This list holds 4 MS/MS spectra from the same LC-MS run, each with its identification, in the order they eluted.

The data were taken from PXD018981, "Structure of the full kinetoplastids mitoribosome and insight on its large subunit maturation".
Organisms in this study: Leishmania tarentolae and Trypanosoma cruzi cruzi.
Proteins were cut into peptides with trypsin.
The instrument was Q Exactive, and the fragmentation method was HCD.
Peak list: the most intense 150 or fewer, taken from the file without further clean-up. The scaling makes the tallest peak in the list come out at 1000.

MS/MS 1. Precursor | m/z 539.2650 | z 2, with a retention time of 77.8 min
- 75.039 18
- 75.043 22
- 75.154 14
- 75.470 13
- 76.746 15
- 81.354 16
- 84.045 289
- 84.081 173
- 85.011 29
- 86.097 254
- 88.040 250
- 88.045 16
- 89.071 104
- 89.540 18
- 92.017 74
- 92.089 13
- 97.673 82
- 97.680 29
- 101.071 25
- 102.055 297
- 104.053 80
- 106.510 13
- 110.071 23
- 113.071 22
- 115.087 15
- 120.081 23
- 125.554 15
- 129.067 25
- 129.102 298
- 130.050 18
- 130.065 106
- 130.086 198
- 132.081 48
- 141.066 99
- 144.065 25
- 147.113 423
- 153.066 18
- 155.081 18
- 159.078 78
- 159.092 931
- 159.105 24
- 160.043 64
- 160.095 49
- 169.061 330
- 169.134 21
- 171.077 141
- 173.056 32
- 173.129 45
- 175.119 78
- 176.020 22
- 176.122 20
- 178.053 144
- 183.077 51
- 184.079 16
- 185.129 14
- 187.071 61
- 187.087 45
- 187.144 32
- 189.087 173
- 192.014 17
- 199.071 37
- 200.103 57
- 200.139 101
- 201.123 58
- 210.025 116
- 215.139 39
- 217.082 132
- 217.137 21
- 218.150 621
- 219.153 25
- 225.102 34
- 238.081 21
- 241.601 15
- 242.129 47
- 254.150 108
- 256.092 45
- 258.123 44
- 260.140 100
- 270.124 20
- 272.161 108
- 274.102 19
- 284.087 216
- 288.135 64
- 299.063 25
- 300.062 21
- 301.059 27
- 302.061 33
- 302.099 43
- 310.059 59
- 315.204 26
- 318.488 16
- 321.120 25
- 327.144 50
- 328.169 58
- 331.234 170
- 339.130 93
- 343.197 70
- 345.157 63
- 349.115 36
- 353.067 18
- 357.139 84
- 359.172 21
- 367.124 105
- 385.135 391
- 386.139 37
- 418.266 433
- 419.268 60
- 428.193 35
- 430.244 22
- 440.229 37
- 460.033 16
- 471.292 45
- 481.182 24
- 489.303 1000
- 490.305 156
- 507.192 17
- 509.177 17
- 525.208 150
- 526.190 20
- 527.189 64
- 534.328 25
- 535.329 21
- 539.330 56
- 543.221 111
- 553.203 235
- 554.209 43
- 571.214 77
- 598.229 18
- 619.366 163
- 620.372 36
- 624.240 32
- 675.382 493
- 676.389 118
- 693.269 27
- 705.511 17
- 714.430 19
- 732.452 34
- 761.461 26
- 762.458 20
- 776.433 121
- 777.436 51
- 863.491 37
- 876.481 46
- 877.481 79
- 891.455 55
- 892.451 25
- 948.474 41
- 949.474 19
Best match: EGDTVGVSWK
Confidence: 99%
Calculated monoisotopic mass: 1076.5138 Da | Mass error: +1.5 ppm | Matched intensity: 38% | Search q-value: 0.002 | Protein match: Uncharacterized protein (ECC02_008199, A0A7J6XWB6) | Precursor neutral mass: 1076.515 Da
What each peak is:
W immonium 159.092
y6+ 675.382
y1+ 147.113
b4-H2O+ 385.135
b2-H2O+ 169.061
y1-H2O+ 129.102
a1+ 102.055
E-H2O immonium 84.045
D immonium 88.040
b3-H2O+ 284.087
y1-NH3+ 130.086
K-NH3 immonium 84.081
y7+ 776.433
y6+ M+1 676.389
a2+ 159.078
internal VGVS 343.197
b2+ 187.071
y8+ 891.455
y7+ M+1 777.436
W immonium M+1 160.095
b3+ 302.099
y9+ 948.474
b4-H2O+ M+1 386.139
y8+ M+1 892.451
a3+ 274.102
y9+ M+1 949.474

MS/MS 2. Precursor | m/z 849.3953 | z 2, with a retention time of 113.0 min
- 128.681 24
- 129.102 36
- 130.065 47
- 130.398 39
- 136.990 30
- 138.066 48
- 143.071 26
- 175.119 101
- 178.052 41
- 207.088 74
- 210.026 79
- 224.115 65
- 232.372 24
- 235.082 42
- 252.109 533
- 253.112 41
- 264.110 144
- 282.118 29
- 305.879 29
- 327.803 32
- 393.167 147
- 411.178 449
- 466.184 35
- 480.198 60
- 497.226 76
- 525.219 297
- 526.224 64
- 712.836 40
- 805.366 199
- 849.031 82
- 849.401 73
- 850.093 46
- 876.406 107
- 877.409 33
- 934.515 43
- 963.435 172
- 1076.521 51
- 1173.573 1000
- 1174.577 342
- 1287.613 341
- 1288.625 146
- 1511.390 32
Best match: SWHNPLSAPSMWER
Confidence: 99%
Calculated monoisotopic mass: 1696.7780 Da | Mass error: -1.2 ppm | Matched intensity: 80% | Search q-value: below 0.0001 | Protein match: Uncharacterized protein (LtaPh_0301400, A0A640KCN9) | Precursor neutral mass: 1696.776 Da
What each peak is:
y10+ 1173.573
internal HN 252.109
b3+ 411.178
y10+ M+1 1174.577
y11+ 1287.613
b4+ 525.219
y6+ 805.366
y8+ 963.435
b3-H2O+ 393.167
y11+ M+1 1288.625
y7+ 876.406
y1+ 175.119
a4+ 497.226
precursor++ 849.401
internal HN-CO 224.115
b4+ M+1 526.224
y9+ 1076.521
internal HN M+1 253.112
y12++ 712.836
y7+ M+1 877.409

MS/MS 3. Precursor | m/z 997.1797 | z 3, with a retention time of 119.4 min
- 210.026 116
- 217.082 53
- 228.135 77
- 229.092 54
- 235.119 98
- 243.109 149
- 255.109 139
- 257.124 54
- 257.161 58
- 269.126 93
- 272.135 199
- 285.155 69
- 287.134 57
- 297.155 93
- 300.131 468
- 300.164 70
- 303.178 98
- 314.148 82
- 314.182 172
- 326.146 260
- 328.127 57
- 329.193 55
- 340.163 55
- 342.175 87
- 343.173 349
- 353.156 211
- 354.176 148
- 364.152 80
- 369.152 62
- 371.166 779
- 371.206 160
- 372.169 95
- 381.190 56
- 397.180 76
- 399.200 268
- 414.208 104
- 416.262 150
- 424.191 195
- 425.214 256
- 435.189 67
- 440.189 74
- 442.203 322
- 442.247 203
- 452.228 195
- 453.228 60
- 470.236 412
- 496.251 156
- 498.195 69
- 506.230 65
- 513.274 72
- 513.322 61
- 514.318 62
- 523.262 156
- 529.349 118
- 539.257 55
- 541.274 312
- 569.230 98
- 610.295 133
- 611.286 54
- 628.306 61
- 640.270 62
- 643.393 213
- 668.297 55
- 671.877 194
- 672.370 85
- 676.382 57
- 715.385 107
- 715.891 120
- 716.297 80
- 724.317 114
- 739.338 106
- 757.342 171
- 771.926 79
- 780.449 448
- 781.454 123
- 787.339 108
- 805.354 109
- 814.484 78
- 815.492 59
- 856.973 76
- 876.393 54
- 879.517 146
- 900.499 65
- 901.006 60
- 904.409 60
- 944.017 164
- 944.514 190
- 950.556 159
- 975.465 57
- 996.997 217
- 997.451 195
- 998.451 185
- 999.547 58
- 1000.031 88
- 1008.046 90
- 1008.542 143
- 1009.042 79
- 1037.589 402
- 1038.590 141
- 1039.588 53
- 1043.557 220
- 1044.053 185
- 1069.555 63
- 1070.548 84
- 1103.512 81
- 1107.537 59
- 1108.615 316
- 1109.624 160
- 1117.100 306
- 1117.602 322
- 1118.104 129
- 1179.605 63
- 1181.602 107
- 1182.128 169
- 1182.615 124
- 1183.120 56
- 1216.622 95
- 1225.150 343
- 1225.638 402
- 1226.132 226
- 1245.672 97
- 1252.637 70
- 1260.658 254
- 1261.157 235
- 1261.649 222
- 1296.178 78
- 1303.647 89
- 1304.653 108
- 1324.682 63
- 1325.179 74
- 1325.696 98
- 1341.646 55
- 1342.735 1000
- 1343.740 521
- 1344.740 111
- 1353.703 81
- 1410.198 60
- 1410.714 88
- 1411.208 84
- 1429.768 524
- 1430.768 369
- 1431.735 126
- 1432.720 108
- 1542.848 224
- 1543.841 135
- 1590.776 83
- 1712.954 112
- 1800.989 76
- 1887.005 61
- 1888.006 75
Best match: VAGGGGAASEFAQSSGLLSPHASAVHNLLQR
Confidence: 99%
Calculated monoisotopic mass: 2988.5166 Da | Mass error: +0.2 ppm | Matched intensity: 59% | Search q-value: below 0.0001 | Protein match: SAM-dependent MTase RsmB/NOP-type domain-containing protein (LtaPh_1712800, A0A640KE08) | Precursor neutral mass: 2988.517 Da
What each peak is:
y12+ 1342.735
y13+ 1429.768
y12+ M+1 1343.740
y6+ 780.449
b7+ 470.236
y9+ 1037.589
y13+ M+1 1430.768
y23++ 1225.150
y21++ M+1 1117.602
y10+ 1108.615
b8+ 541.274
y21++ 1117.100
b6+ 399.200
y24++ 1260.658
y24++ M+1 1261.157
y14+ 1542.848
y24++ M+2 1261.649
y20++ 1043.557
y5+ 643.393
b7-H2O+ 452.228
y12++ 671.877
y18++ M+1 944.514
y20++ M+1 1044.053
a5+ 314.182
b10+ 757.342
y18++ 944.017
y10+ M+1 1109.624
a6+ 371.206
y8+ 950.556
b8-H2O+ 523.262
y3+ 416.262
internal AGGG 243.109
y7+ 879.517
y19++ M+1 1008.542
y9+ M+1 1038.590
y14+ M+1 1543.841
b9-H2O+ 610.295
y21++ M+2 1118.104
y6+ M+1 781.454
y13++ M+1 715.891
y4+ 529.349
y16+ 1712.954
y12+ M+2 1344.740
y13++ 715.385
y22++ 1181.602
b10-H2O+ 739.338
y2+ 303.178
internal PH 235.119
y11+ 1245.672
y23-NH3++ 1216.622
internal AQS-H2O 269.126
y19++ 1008.046
b5+ 342.175
b13+ 1103.512
internal SEF 364.152
y19++ M+2 1009.042
y14++ 771.926
y25++ 1296.178
b3+ 228.135
y16++ 856.973
y18+ M+1 1888.006
y26++ M+1 1325.179
b4+ 285.155
internal ASEF 435.189
y17++ 900.499
y26++ 1324.682
y18+ 1887.005
b9+ 628.306
b7-H2O+ M+1 453.228
b11+ 904.409
y17++ M+1 901.006
y29++ 1410.198
a4+ 257.161
b12+ 975.465
internal AQS 287.134
b6-H2O+ 381.190
internal GGGG 229.092
internal GGAA 257.124
y9+ M+2 1039.588
internal SE 217.082

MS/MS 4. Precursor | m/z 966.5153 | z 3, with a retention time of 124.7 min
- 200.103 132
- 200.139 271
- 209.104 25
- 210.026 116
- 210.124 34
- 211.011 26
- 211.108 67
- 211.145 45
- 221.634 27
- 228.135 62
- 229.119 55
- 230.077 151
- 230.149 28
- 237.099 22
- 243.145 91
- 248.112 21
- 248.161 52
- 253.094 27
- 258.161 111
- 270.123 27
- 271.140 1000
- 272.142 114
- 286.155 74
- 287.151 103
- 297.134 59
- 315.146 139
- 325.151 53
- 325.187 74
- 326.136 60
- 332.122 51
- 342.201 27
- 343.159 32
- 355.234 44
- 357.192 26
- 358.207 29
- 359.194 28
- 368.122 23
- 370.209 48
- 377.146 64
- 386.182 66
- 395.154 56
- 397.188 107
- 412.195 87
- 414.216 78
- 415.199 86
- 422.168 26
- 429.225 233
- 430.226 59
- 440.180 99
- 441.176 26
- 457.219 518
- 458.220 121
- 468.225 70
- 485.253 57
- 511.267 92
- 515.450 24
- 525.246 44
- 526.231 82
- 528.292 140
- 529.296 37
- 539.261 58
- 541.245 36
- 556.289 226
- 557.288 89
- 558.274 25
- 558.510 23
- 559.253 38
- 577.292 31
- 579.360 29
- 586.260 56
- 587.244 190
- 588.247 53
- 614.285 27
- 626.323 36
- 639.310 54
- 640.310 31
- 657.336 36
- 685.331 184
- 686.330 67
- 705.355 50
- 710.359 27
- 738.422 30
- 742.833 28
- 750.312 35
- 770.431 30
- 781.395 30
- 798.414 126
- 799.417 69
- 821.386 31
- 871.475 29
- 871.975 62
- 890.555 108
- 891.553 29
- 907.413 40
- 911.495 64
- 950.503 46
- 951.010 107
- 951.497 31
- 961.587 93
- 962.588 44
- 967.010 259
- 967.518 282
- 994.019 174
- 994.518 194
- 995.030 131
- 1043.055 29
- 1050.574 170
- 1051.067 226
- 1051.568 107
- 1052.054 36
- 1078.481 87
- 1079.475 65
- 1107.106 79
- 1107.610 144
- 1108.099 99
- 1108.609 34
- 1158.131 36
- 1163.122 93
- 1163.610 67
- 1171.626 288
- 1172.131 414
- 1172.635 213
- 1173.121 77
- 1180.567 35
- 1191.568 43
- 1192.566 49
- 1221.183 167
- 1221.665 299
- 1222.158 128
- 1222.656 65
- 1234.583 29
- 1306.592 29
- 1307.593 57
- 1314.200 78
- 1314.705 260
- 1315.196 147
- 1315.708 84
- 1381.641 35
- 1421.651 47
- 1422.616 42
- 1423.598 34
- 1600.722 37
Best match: AAQWVELLSSAHQTREEAPLTYLRK
Confidence: 90%
Calculated monoisotopic mass: 2896.5195 Da | Mass error: +1.6 ppm | Matched intensity: 56% | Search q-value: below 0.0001 | Protein match: Uncharacterized protein (LtaPh_1507700, A0A640KDV4) | Precursor neutral mass: 2896.524 Da
What each peak is:
b3+ 271.140
b4+ 457.219
y20++ M+1 1172.131
y20++ 1171.626
y3-NH3++ 200.139
a4+ 429.225
b5+ 556.289
y18++ M+1 1051.067
y20++ M+2 1172.635
y17++ M+1 994.518
b6+ 685.331
y17++ 994.019
y18++ 1050.574
y19++ M+1 1107.610
a5+ 528.292
internal QW 315.146
internal AQ 200.103
b7+ 798.414
b4+ M+1 458.220
b3+ M+1 272.142
internal WV-CO 258.161
y7+ 890.555
y18++ M+2 1051.568
internal WVE-H2O 397.188
internal QW-CO 287.151
y20-NH3++ 1163.122
y8+ 961.587
a3+ 243.145
b5+ M+1 557.288
internal WVE 415.199
y19++ 1107.106
y22++ 1314.200
internal QWV 414.216
internal WV 286.155
b7+ M+1 799.417
internal VE-H2O 211.108
b6+ M+1 686.330
internal AQW 386.182
b8+ 911.495
a4+ M+1 430.226
b5-NH3+ 539.261
internal AQWV 485.253
internal VE 229.119
y16++ 950.503
internal PL 211.145
y8+ M+1 962.588
a5+ M+1 529.296
a6+ 657.336
b7-NH3+ 781.395
y4+ 579.360
y7+ M+1 891.553
y14++ 871.475
internal LSSA 359.194
internal VEL 342.201
internal AH 209.104